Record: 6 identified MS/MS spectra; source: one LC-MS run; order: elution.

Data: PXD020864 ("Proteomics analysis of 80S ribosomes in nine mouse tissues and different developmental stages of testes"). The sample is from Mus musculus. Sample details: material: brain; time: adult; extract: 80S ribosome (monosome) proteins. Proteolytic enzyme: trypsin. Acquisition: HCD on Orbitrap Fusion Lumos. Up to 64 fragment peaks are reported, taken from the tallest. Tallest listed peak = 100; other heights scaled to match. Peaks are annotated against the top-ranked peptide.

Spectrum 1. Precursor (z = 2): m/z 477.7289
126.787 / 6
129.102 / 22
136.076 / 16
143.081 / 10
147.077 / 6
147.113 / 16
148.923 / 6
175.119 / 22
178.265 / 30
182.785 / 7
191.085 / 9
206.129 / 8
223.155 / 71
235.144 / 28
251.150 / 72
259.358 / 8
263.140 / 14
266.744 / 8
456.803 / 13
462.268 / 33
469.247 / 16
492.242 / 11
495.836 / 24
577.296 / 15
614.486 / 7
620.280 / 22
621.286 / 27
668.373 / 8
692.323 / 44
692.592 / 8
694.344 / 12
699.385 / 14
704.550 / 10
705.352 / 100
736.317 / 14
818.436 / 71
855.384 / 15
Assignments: y1 +R (175.12), y4 +ETS (492.24), y5 +E (621.29), y6 +A (692.32), y7 +Y (855.38), b2 +VY (263.14), a2 (235.14), immonium Y (136.08)
Putative IDs:
1. VYAEETSR, confident
Explained intensity: 21%
Bond coverage: 5 of 7
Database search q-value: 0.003
Measured neutral mass: 953.443 Da
Order not shown by the fragments: E5-S7
Probable second peptide in the scan: HLQDLSSR, 2+, precursor 478.25. Ions: b2 (251.15), y4 (462.27), y5 (577.30), y6 (705.35), y7 (818.44)

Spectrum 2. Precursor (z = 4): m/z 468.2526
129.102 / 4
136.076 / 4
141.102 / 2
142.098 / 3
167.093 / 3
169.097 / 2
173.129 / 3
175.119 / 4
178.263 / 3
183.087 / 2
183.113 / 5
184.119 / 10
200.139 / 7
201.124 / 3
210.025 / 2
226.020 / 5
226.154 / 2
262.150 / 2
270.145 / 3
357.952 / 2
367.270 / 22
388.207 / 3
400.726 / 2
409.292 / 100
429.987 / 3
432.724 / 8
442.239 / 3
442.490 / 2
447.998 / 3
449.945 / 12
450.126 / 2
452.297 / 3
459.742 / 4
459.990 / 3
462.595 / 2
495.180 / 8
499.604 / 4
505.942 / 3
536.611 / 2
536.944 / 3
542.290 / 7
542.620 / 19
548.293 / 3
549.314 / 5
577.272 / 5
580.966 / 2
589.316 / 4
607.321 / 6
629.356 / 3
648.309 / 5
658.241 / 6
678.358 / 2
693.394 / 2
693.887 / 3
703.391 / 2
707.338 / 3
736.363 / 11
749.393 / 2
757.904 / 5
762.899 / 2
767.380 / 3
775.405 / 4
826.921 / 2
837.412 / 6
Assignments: y1 +R (175.12), y4 +FNI (549.31), y5 +E (678.36), y6 +P (775.41), y6++ (388.21), y10++ (629.36), y11++ +Q (693.39), y11+++ (462.60), y12++ +E (757.90), b9++ (548.29), y12-NH3++ (749.39), a2 (200.14)
Putative IDs:
1. NLQEQTRPKPEFNIR, fairly confident
Explained intensity: 11%
Bond coverage: 7 of 14
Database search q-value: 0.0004
Measured neutral mass: 1868.981 Da
Order not shown by the fragments: N1-Q3, T6-K9, F12-I14

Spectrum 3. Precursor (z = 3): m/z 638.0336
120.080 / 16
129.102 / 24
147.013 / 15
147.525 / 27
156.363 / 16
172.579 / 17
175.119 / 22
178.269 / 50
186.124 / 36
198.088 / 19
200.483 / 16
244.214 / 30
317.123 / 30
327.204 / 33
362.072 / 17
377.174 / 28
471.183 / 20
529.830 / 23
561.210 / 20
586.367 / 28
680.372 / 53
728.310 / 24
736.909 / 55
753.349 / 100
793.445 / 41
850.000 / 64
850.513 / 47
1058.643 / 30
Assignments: y1 +R (175.12), y10 (1058.64), y10++ (529.83), y13++ +GED (680.37), y14++ +L (736.91), y15++ +L (793.45), y16++ +L (850.00), b3 +NVL (327.20), a2 (186.12)
Putative IDs:
1. NVLLLGEDGAGKTSLIRR, fairly confident
Explained intensity: 40%
Bond coverage: 6 of 17
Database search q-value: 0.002
Measured neutral mass: 1911.079 Da
Order not shown by the fragments: N1-V2, G6-D8, G9-R17

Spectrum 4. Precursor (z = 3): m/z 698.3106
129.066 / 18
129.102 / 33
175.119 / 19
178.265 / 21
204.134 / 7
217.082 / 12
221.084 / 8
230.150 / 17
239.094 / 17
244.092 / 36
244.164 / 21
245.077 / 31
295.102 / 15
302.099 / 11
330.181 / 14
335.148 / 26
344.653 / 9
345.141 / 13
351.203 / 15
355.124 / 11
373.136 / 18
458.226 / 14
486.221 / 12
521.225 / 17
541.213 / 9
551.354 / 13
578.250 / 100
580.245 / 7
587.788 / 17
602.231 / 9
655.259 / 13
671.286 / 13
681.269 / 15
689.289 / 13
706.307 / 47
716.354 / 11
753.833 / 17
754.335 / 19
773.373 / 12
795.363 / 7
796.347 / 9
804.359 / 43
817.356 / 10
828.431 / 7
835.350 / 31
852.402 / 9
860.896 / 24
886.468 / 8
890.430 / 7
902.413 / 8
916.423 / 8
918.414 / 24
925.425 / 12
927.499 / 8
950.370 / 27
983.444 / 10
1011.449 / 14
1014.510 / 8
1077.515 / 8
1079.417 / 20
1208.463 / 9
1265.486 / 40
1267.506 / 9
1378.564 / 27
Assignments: y1 +R (175.12), y2 +C[+57.0215] (335.15), y3 +W (521.23), y4 +G (578.25), y5 +Q (706.31), y6 +E (835.35), y7 +D (950.37), y8 +E (1079.42), y9 +E (1208.46), y10 +G (1265.49), y11 +L (1378.56), y12++ +K (753.83), y13++ +T (804.36), y14++ +L (860.90), y15++ +E (925.43), y17++ +GD (1011.45), b2 +AG (129.07), b3 +D (244.09), b4 +E (373.14), b5 +L (486.22), b10 (1014.51), y5-NH3 (689.29), y5-NH3++ (345.14), y11-NH3++ (681.27), y13-H2O++ (795.36), y15-H2O++ (916.42), b4-H2O (355.12), a5 (458.23), int. DE-CO (217.08), int. TK (230.15), int. DE (245.08), int. GDE (302.10), y12++ isotope (754.34)
Putative IDs:
1. AGDELTKLGEEDEQGWC[+57.0215]R, confident
Explained intensity: 66%
Bond coverage: 17 of 17
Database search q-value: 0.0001
Measured neutral mass: 2091.910 Da
Order not shown by the fragments: none

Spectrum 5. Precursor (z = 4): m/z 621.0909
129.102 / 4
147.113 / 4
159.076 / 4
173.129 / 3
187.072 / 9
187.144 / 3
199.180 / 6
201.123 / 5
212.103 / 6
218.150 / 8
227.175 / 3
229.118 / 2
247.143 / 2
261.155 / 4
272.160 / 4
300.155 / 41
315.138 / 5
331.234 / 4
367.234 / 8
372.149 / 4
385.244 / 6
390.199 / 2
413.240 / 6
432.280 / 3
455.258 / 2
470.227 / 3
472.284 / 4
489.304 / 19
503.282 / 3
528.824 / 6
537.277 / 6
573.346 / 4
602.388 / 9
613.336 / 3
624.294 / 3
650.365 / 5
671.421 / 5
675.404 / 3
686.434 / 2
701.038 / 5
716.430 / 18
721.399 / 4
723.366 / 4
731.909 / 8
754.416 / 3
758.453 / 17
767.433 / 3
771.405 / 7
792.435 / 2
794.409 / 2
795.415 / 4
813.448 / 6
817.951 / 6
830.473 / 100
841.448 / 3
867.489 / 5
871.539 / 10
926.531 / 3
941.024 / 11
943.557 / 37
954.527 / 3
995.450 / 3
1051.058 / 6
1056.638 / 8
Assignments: y1 +K (147.11), y5 (573.35), y6 +I (686.43), y14++ (731.91), y15++ +A (767.43), y16++ +T (817.95), y17++ +V (867.49), y18++ +F (941.02), b2 +IS (201.12), y1-H2O (129.10), b5-H2O (470.23), a2 (173.13)
Putative IDs:
1. ISGETIFVTAPHEATAGIIGVNRK, fairly confident
Explained intensity: 12%
Bond coverage: 9 of 23
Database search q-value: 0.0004
Measured neutral mass: 2480.334 Da
Order not shown by the fragments: I1-S2, G3-I6, P11-I18, G20-R23
Probable second peptide in the scan: ADLINNLGTIAK, 2+, precursor 621.86. Ions: b2 (187.07), y2 (218.15), b3 (300.16), y3 (331.23), b4 (413.24), y4 (432.28), y5 (489.30), y6 (602.39), y7 (716.43), y8 (830.47), y9 (943.56), y10 (1056.64)

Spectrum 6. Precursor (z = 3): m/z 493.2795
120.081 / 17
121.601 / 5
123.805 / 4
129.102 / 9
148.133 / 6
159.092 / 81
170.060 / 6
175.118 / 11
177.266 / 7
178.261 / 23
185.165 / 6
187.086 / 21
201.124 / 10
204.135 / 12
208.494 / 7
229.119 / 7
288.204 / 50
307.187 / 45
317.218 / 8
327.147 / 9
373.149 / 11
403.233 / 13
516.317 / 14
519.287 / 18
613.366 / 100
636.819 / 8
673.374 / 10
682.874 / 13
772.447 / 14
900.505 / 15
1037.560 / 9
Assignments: y1 +R (175.12), y5 (673.37), y6 +V (772.45), y7 +Q (900.51), y8 +H (1037.56), y8++ (519.29), y11++ +DIV (682.87), b2 +LD (229.12), b7++ (403.23), a2 (201.12), immonium W (159.09)
Putative IDs:
1. LDIVHQVAIWQR, confident
Explained intensity: 36%
Bond coverage: 7 of 11
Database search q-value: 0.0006
Measured neutral mass: 1476.817 Da
Order not shown by the fragments: I3-V4, A8-Q11